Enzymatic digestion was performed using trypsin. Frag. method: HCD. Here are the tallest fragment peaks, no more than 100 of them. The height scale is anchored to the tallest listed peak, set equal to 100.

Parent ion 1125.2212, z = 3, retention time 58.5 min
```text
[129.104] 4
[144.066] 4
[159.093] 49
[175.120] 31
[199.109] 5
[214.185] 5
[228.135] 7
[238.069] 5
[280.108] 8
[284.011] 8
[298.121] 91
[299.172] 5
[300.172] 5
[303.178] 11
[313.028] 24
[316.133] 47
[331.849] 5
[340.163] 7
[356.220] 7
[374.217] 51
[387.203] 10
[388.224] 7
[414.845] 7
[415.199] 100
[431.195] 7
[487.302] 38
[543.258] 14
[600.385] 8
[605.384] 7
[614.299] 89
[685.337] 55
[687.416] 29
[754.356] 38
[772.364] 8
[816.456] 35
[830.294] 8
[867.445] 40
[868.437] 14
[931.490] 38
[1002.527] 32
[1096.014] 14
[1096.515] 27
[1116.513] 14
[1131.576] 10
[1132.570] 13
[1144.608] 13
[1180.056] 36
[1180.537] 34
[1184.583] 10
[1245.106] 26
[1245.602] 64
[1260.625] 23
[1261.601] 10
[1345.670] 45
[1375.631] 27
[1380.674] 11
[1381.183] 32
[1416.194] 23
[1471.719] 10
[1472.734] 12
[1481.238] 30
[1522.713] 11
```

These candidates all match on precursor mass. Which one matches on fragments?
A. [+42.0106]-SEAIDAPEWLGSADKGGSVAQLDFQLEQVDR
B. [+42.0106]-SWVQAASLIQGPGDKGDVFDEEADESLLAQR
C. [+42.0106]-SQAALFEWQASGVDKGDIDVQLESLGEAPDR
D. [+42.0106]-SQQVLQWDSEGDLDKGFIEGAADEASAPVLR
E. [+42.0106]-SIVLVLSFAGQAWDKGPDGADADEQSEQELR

Which one? B, [+42.0106]-SWVQAASLIQGPGDKGDVFDEEADESLLAQR.

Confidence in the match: 99%
Fragment matches:
m/z 415.199: b3
m/z 298.121: b2-H2O
m/z 614.299: b5
m/z 1245.602: y23 2+ isotope
m/z 685.337: b6
m/z 374.217: y3
m/z 159.093: imm. W
m/z 316.133: b2
m/z 867.445: b8-H2O
m/z 487.302: y4
m/z 754.356: b7-H2O
m/z 931.490: y8
m/z 1180.056: y22-NH3 2+
m/z 816.456: y7
m/z 1002.527: y9
m/z 1381.183: y26 2+ isotope
m/z 175.120: y1
m/z 687.416: y6
m/z 1375.631: y12
m/z 1096.515: y20 2+ isotope
m/z 1245.106: y23 2+
m/z 1416.194: y27 2+
m/z 1260.625: y11
m/z 1096.014: y20 2+
m/z 543.258: b4
m/z 868.437: b8-NH3
m/z 1132.570: y10 isotope
m/z 1522.713: y13
m/z 303.178: y2
m/z 1380.674: y26 2+
m/z 387.203: a3
m/z 1131.576: y10
m/z 1471.719: y28-NH3 2+
m/z 772.364: b7
m/z 600.385: y5
m/z 340.163: internal QGPG
m/z 228.135: internal VQ
m/z 299.172: internal VQA